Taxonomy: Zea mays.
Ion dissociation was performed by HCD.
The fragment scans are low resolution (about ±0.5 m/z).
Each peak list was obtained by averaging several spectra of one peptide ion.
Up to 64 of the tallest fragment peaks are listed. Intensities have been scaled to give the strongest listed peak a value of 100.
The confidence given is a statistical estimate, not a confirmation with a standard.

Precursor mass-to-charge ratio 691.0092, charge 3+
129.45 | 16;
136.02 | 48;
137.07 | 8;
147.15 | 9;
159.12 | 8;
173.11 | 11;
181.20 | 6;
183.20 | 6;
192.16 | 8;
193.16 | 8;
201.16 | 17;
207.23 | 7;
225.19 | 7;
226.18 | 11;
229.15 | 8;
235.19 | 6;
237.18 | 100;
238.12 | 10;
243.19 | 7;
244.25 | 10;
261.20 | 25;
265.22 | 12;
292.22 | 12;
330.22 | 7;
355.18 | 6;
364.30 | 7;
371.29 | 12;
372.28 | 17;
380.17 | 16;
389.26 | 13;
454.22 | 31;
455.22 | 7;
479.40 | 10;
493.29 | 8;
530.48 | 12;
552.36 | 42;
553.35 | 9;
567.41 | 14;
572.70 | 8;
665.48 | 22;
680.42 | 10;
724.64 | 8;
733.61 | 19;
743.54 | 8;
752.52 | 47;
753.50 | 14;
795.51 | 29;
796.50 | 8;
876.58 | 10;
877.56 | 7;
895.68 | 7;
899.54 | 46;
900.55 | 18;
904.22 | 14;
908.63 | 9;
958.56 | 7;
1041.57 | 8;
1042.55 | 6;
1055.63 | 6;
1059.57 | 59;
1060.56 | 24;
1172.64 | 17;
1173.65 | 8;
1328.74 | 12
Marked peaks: 237.18 a2, 1059.57 b9, 136.02 immonium Y, 752.52 y6, 899.54 y7, 552.36 y4, 261.20 y2, 1060.56 b9 isotope, 665.48 y5, 733.61 y12++, 900.55 y7 isotope, 372.28 y3-NH3 or b6++, 1172.64 b10, 380.17 b3, 753.50 y6 isotope, 904.22 y15++, 389.26 y3, 371.29 y3-H2O, 1328.74 y11, 265.22 b2, 530.48 b9++, 244.25 y2-NH3, 553.35 y4 isotope, 147.15 y1, 724.64 y12-H2O++, 1041.57 b9-H2O, 1173.65 b10 isotope, 743.54 b6, 493.29 b4, 243.19 y2-H2O
First choice: TYDLIHSNDIFSLYQNK (very high, 99%)
Molecular formula: C94H139N23O30
Explained intensity: 66%
Backbone bonds with an ion: 13 of 16